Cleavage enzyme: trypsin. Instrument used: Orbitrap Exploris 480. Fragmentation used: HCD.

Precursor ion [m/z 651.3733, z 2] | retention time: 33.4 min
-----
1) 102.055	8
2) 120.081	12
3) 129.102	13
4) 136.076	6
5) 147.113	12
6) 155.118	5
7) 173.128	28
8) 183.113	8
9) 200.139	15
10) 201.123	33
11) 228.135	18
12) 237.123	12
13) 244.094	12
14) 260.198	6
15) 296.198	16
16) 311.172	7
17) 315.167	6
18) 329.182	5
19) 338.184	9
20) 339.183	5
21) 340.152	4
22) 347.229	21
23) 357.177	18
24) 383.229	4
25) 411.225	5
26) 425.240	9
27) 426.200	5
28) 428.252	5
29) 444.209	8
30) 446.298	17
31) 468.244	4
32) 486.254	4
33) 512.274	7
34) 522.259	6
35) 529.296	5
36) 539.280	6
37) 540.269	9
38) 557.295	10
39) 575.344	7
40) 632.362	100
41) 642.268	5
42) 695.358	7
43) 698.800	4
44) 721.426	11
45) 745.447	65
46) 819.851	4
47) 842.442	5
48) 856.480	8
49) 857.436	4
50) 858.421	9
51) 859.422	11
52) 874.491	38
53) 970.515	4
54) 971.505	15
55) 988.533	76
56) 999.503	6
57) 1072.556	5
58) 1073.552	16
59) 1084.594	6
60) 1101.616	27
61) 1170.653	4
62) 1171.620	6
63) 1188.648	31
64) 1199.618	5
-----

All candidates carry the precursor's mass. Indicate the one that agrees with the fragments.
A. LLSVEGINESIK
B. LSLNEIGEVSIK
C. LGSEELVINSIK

B fits best. Looking at matched b and y ions, we get 5 for A, 14 for B and 4 for C.

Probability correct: 0.99
Fragment matches:
y1: 147.11
y2: 260.20
y3: 347.23
y4: 446.30
y5: 575.34
y6: 632.36
y7: 745.45
y8: 874.49
y9: 988.53
y10: 1101.62
y11: 1188.65
b2: 201.12
b4: 428.25
b5: 557.30
y1-H2O: 129.10
y8-H2O: 856.48
y9-H2O: 970.52
y9-NH3: 971.51
y9-NH3²⁺: 486.25
y10-NH3: 1084.59
y11-NH3: 1171.62
b2-H2O: 183.11
b3-H2O: 296.20
b4-NH3: 411.23
b5-H2O: 539.28
b5-NH3: 540.27
a2: 173.13
a5: 529.30
int. LN-CO: 200.14
int. LN: 228.14
int. NE: 244.09
int. SLN: 315.17
int. LNE: 357.18
int. SLNE: 444.21
immonium E: 102.06